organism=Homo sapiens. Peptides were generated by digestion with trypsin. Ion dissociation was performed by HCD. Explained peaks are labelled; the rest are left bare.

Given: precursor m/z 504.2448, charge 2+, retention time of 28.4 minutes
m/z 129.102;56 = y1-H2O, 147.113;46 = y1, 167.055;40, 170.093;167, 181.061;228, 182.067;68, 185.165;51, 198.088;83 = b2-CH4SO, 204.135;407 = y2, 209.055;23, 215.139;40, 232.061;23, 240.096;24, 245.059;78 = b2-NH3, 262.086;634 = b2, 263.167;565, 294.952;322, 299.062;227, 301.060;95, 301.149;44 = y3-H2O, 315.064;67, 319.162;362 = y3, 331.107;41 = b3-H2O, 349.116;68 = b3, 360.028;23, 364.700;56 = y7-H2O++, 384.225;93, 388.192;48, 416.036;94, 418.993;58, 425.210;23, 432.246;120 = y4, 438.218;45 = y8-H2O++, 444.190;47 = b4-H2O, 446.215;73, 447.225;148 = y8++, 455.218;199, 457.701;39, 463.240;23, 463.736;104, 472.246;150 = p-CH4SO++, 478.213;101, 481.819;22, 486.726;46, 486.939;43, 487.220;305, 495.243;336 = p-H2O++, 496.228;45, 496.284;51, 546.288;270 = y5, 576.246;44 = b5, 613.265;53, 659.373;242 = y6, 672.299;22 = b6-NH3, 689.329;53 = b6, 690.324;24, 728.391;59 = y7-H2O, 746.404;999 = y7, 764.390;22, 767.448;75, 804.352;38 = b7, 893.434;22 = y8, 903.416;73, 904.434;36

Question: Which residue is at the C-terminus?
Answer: Lysine, symbol K.

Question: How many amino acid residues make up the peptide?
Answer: Peptide length = 9 residues.

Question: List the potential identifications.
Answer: {"NM(ox)SLNIDGK": "99%"}

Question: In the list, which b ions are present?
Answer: b2, b3, b5, b6 and b7.

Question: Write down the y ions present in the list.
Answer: y1, y2, y3, y4, y5, y6, y7 and y8.